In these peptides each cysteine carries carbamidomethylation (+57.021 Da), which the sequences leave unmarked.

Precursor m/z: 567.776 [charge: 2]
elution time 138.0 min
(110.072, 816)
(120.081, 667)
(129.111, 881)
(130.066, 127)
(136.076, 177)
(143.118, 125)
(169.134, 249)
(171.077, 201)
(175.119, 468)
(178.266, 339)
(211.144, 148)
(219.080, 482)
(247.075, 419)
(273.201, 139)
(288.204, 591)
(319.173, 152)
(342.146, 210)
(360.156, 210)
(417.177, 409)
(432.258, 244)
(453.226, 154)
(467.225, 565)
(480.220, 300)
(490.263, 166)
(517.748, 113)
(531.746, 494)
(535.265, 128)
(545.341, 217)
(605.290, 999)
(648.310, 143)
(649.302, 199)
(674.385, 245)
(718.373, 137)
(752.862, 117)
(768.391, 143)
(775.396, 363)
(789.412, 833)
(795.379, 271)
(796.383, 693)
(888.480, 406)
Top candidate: DMVDEIISGR
ID confidence: secure
Not ruled out: none close
Formula: C46H79N13O18S; Calculated mass: 1133.5387 Da; Bond coverage: 7 of 9; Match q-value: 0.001; Source protein: Ribonucleoside-diphosphate reductase (nrdE, Q2K3W5); Residues: 126-135; Neutral mass: 1133.537 Da
Fragment assignments: y1 at 175.119 | a2 at 219.080 | b2 at 247.075 | y3 at 319.173 | y4 at 432.258 | y5 at 545.341 | y6 at 674.385 | y7 at 789.412 | y8 at 888.480

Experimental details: The sample analysed here came from Rhizobium etli CFN 42. Protein cleavage by trypsin. Which instrument and fragmentation? LTQ and HCD.